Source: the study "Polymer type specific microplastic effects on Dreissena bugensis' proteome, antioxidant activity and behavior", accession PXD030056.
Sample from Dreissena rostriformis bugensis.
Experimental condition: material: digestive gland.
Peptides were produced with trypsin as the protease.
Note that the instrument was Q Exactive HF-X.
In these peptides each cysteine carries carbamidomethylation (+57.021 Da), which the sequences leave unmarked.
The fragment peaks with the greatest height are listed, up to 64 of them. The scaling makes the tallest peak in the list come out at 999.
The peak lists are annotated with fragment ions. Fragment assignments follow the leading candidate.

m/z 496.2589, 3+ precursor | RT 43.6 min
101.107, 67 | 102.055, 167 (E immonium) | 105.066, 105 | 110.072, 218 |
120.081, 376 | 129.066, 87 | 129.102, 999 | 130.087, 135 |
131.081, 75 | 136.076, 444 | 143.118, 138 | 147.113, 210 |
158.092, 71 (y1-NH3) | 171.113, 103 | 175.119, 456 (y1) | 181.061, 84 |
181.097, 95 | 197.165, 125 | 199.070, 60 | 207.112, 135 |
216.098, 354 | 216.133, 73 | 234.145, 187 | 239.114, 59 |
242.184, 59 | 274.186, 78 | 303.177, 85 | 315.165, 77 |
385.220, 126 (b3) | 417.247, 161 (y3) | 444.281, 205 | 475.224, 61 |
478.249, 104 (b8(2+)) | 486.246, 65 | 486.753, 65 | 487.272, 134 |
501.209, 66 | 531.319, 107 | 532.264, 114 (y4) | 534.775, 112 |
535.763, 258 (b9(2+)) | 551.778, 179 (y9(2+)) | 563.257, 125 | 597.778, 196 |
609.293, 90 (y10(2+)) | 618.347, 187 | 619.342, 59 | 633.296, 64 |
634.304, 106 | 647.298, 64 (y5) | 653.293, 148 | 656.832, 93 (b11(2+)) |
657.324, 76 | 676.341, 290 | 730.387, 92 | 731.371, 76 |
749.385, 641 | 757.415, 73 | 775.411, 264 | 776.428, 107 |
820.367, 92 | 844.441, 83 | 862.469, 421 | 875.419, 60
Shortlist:
1) LRDIGREDDLER	99%
Modifications: none
Calculated monoisotopic mass: 1485.7536 Da
Precursor error: +0.9 ppm
Explained intensity: 18%
Bond coverage: 6 of 11
Protein: Hcy-binding domain-containing protein (DPMN_045404, A0A9D4I1D1)
Precursor neutral mass: 1485.755 Da
Order not fixed by the main ion series: L1-R2, I4-E7, L10-E11